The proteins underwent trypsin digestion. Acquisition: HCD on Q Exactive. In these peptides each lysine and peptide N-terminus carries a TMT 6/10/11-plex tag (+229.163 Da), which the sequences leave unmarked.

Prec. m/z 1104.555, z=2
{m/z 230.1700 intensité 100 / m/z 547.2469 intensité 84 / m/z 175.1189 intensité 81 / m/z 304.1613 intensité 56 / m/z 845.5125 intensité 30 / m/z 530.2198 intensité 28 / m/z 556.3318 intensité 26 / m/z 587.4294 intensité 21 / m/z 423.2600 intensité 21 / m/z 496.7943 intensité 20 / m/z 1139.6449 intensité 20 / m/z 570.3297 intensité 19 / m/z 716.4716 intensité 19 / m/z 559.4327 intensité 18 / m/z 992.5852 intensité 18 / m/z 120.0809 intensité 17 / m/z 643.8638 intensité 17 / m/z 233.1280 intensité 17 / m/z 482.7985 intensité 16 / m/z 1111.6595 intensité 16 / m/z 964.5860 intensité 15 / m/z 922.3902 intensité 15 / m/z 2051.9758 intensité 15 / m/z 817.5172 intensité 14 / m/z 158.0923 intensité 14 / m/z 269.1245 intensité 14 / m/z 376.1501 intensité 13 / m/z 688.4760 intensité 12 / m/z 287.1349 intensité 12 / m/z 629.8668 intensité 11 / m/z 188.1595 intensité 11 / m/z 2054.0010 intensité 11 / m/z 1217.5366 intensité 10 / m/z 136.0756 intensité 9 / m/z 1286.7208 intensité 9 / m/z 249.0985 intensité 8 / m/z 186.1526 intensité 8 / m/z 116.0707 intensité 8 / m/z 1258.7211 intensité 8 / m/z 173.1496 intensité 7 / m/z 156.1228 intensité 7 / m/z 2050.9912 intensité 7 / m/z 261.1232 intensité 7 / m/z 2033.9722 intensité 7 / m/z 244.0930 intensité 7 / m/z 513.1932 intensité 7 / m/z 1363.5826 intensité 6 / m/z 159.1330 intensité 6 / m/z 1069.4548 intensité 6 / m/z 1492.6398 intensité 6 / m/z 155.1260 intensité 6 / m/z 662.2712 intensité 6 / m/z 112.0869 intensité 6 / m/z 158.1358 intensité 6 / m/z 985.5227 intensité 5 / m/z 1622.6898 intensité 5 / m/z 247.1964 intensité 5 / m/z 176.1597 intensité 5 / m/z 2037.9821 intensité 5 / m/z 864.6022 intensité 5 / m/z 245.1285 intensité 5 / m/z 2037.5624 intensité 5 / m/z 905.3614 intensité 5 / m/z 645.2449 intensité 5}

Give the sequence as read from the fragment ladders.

The precursor at m/z 1104.555, charge 2+, has a neutral mass of 2207.095 Da.

Reading the y ions from the C-terminus, with water plus a proton (19.018) as the start:
y1 175.1189: +156.1011 = R
y2 304.1613: +129.0424 = E
y4 547.2469: +243.0856 = possibly D + Q, or E + N, or G + W
y5 662.2712: +115.0243 = D
y7 922.3902: +260.1190 = possibly L/I + M(+15.99), or P + Y
y8 1069.4548: +147.0646 = F
y10 1363.5826: +294.1278 = possibly F + F
y11 1492.6398: +129.0572 = E
From the end of the y ladder to the whole peptide (MH+): 715.46 = possibly E + K(+229.16), after taking off the terminal +229.16

b series, N-terminal residue first, counted from a proton (1.007):
b1 587.4294: +586.4221 = K(+229.16) with the terminal +229.16
b2 716.4716: +129.0422 = E
b3 845.5125: +129.0409 = E
b4 992.5852: +147.0727 = F
b5 1139.6449: +147.0597 = F
b6 1286.7208: +147.0759 = F
b(n) 2033.9722: +747.2514 = a gap of unknown composition
Going from the last b ion to the whole peptide (MH+ minus water): 156.12 = R

That gives KEEFFF<gap 260.1190>D<gap 243.0856>ER; these steps do not settle the rest.

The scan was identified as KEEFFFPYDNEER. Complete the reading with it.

The gap of 260.1190 is PY, calculated 260.116.
The gap of 243.0856 is NE, calculated 243.086.
Its calculated mass is 2207.094 Da, and the precursor gives 2207.095.

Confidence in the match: very strong, 99%
Peak annotations: 175.1189 [y1+ +R] | 304.1613 [y2+ +E] | 547.2469 [y4+ +NE] | 662.2712 [y5+ +D] | 922.3902 [y7+ +PY] | 1069.4548 [y8+ +F] | 1363.5826 [y10+ +FF] | 1492.6398 [y11+ +E] | 587.4294 [b1+ +K] | 716.4716 [b2+ +E] | 845.5125 [b3+ +E] | 992.5852 [b4+ +F] | 1139.6449 [b5+ +F] | 1286.7208 [b6+ +F] | 643.8638 [b6++] | 2033.9722 [b12+] | 158.0923 [y1-NH3+] | 287.1349 [y2-NH3+] | 530.2198 [y4-NH3+] | 645.2449 [y5-NH3+] | 905.3614 [y7-NH3+] | 559.4327 [a1+] | 688.4760 [a2+] | 817.5172 [a3+] | 964.5860 [a4+] | 1111.6595 [a5+] | 1258.7211 [a6+] | 233.1280 [PY-CO internal] | 244.0930 [NE internal] | 245.1285 [FP internal] | 261.1232 [PY internal] | 376.1501 [PYD internal] | 112.0869 [immonium R-NH3] | 120.0809 [immonium F] | 136.0756 [immonium Y] | 230.1700 [whole tag]